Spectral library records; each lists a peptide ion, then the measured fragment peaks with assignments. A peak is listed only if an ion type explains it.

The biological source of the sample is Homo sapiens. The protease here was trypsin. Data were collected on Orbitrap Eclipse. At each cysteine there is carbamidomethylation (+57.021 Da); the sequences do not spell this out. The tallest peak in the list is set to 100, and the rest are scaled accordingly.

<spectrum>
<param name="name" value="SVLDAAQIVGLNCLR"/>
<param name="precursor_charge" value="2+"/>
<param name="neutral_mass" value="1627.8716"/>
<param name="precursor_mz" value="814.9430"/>
<masses>159.113 175.118 187.108 562.277 685.350 732.382 831.449 937.503 944.528 1050.580 1072.588 1143.626 1214.662 1329.685</masses>
<heights>20 24 34 21 20 91 100 36 87 35 76 56 28 35</heights>
<ann>"a2" "y1" "b2" "y4" "b7" "y6" "y7" "b10-NH3" "y8" "b11-NH3" "y9" "y10" "y11" "y12"</ann>
</spectrum>
How sure: secure, 99%

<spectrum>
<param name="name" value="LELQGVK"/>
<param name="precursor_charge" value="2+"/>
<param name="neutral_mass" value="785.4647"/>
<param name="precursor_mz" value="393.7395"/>
<masses>72.081 86.096 102.055 129.102 130.086 147.113 215.139 243.134 246.182 285.156 299.171 303.203 413.249 414.236 431.260 544.346 655.376 673.388</masses>
<heights>28 100 4 7 5 11 35 16 6 5 9 17 4 6 8 40 10 38</heights>
<ann>"V immonium" "L/I immonium" "E immonium" "y1-H2O" "y1-NH3" "y1" "a2" "b2" "y2" "QGV internal" "LQG internal" "y3" "y4-H2O" "y4-NH3" "y4" "y5" "y6-H2O" "y6"</ann>
</spectrum>
How sure: secure, 99%